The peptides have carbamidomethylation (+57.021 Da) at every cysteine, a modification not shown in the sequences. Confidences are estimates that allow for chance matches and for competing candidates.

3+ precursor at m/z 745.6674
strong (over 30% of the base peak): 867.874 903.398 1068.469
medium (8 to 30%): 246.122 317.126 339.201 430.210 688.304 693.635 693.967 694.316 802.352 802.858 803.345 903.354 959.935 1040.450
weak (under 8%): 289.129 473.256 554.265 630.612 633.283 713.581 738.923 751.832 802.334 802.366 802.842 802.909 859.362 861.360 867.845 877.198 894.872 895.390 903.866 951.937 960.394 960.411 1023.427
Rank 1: VGCIAMTEANHGSDTVNMEAK, good, 90%
Formula: C89H147N27O34S3 | Theoretical neutral mass: 2233.9766 Da | Mass error: +1.7 ppm | Matched intensity: 63% | Bonds covered: 7 of 20 | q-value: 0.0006 | From protein: Crotonobetainyl-CoA reductase (NEF87_000713, A0ABY6HLN8) | Position in protein: 153-173 | Taxon: Candidatus Lokiarchaeum | Observed mass: 2233.980 Da
Assigned peaks:
751.832  y14^2
802.352  y15^2
867.874  y16^2
903.398  y17^2
959.935  y18^2
693.635  y19^3
1068.469  y20^2
317.126  b3
430.210  b4
859.362  y16-NH3^2
894.872  y17-NH3^2
289.129  a3
693.967  y19^3 iso1
802.858  y15^2 iso1

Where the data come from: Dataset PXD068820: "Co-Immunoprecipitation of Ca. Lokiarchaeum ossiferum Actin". Sample species: Candidatus Lokiarchaeum ossiferum. Mild formaldehyde crosslinking, detergent lysis, anti-Lokiactin or IgG magnetic-bead IP; on-bead LysC/trypsin digestion, C18 StageTips; nanoLC (Aurora C18, 60 min gradient) on timsTOF HT in DDA-PASEF mode; FragPipe label-free quantification. Conditions of this sample: material: formaldehyde-crosslinked cell lysate; treatment: anti-Lokiactin antibody pull-down; extract: immunoprecipitation, on-bead digest. Proteins were digested with trypsin. Source instrument: timsTOF HT.